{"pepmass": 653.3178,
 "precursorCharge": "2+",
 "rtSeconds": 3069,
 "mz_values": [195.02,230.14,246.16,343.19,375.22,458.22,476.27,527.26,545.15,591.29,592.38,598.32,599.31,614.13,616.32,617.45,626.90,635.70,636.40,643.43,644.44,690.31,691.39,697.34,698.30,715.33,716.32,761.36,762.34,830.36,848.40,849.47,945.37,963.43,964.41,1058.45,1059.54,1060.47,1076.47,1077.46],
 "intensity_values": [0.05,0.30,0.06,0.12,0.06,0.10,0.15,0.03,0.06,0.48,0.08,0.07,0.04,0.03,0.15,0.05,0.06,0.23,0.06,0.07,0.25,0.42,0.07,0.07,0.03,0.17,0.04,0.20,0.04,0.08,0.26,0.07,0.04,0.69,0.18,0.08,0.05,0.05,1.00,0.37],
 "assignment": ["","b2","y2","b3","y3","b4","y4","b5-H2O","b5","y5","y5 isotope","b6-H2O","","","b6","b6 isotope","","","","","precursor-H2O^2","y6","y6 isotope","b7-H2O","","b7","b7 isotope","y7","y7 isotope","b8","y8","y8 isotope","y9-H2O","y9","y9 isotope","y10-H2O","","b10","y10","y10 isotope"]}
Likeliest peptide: TQIDSAVDTEAR
Certainty: 99%
Chemical formula: C52H88N16O23; Precursor error: +0.2 ppm; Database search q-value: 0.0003; Order not shown by the fragments: T1-Q2, A11-R12

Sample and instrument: The origin of the sample is Lathyrus oleraceus. The study compares root proteome responses of a highly symbiotically responsive pea genotype (k-8274) and a low-responsive genotype (k-3358) grown in non-sterile soil. Plants were left uninoculated, given mineral nitrogen, inoculated with rhizobia, or co-inoculated with rhizobia and arbuscular mycorrhizal fungi, and roots were harvested after four weeks. This deposit holds only a subset of runs (control and rhizobia plus AMF). Conditions of this sample: strain: k-3358 (low responsive); material: root; treatment: non-inoculated control; time: 4 weeks growth; medium: non-sterile soil. The peptides result from digestion with trypsin. These are CID spectra acquired on LTQ Orbitrap. Fragment masses are of low resolution, good to about 0.5 m/z.